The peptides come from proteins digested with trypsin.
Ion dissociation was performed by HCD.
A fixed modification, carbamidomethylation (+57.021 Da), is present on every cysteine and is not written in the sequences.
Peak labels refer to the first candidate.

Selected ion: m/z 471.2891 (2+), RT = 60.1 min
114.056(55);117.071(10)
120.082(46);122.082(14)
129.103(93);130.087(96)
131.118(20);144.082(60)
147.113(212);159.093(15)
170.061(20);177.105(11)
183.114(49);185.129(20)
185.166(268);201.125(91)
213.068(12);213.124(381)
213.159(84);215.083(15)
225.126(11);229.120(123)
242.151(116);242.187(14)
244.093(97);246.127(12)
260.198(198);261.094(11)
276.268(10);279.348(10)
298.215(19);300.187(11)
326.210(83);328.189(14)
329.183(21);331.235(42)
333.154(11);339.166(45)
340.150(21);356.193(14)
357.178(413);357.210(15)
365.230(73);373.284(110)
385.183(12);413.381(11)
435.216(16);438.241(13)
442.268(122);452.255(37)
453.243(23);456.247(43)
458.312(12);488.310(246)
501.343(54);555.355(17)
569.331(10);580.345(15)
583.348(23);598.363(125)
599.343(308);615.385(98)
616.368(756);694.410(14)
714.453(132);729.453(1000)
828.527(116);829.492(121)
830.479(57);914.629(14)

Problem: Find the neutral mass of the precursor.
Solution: Take the m/z, subtract 1.00728, multiply what remains by 2, and you get 940.564 Da.

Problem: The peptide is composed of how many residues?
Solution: Residue count: 8.

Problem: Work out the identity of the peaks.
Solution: y6 729.453, y5 616.368, LQD internal 357.178, b2 213.124, y5-NH3 599.343, VL-CO internal 185.166, y4 488.310, y1 147.113, y2 260.198, y5-H2O 598.363, y7 828.527, LQ internal 242.151, y3 373.284, QD internal 244.093, y1-NH3 130.087, y1-H2O 129.103, VL internal 213.159, b3 326.210, y6 2+ 365.230, b1 114.056, VLQD internal 456.247, a2 185.129, a3 298.215, y2-H2O 242.187

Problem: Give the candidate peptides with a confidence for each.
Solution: (+42.01)-AVLQDIIK
Match confidence: high
Likely co-fragmented peptide: LDVNGLALK, charge 2, m/z 471.79; its peaks: b2 229.120, b3 328.189, y3 331.235, y5 501.343, y6 615.385, y7 714.453